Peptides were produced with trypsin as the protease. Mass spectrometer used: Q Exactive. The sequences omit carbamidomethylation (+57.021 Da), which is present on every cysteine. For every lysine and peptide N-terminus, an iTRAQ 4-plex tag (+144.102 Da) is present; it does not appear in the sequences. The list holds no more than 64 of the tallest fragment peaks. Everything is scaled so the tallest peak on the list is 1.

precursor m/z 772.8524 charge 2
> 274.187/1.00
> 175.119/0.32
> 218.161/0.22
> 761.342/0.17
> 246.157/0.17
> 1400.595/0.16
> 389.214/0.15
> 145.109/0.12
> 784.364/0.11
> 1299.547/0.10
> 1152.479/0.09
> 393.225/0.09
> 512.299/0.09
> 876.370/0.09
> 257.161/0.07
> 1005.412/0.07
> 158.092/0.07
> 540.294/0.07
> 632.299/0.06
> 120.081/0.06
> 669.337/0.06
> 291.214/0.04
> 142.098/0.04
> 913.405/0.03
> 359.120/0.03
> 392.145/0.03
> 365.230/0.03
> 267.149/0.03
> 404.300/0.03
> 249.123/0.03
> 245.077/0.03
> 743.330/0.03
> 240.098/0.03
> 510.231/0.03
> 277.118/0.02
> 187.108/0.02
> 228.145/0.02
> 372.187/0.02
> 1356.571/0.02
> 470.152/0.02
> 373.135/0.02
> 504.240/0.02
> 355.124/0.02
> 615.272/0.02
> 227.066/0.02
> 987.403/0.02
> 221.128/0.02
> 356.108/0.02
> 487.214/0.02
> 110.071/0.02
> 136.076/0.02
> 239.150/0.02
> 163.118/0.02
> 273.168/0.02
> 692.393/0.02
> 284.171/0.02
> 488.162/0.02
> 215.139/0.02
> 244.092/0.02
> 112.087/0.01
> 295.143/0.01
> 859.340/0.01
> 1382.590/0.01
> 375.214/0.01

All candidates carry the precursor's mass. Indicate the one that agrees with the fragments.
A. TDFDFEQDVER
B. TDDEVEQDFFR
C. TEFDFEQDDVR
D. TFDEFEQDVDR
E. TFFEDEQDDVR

E fits best. Matching b and y ions: 3 for A, 3 for B, 10 for C, 11 for D and 16 for E.

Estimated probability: 99%
Fragment matches:
175.119  y1 +R
274.187  y2 +V
389.214  y3 +D
504.240  y4 +D
632.299  y5 +Q
761.342  y6 +E
876.370  y7 +D
1005.412  y8 +E
1152.479  y9 +F
1299.547  y10 +F
246.157  b1 +T
393.225  b2 +F
540.294  b3 +F
669.337  b4 +E
784.364  b5 +D
913.405  b6 +E
158.092  y1-NH3
257.161  y2-NH3
372.187  y3-NH3
487.214  y4-NH3
615.272  y5-NH3
743.330  y6-H2O
859.340  y7-NH3
987.403  y8-H2O
375.214  b2-H2O
218.161  a1
365.230  a2
512.299  a3
227.066  int(ED-H2O)
244.092  int(QD)
245.077  int(ED)
249.123  int(FE-CO)
267.149  int(FF-CO)
277.118  int(FE)
295.143  int(FF)
355.124  int(DEQ-H2O)
359.120  int(QDD)
373.135  int(DEQ)
392.145  int(FED)
488.162  int(DEQD)
112.087  immonium R-NH3
120.081  immonium F
145.109  tag ion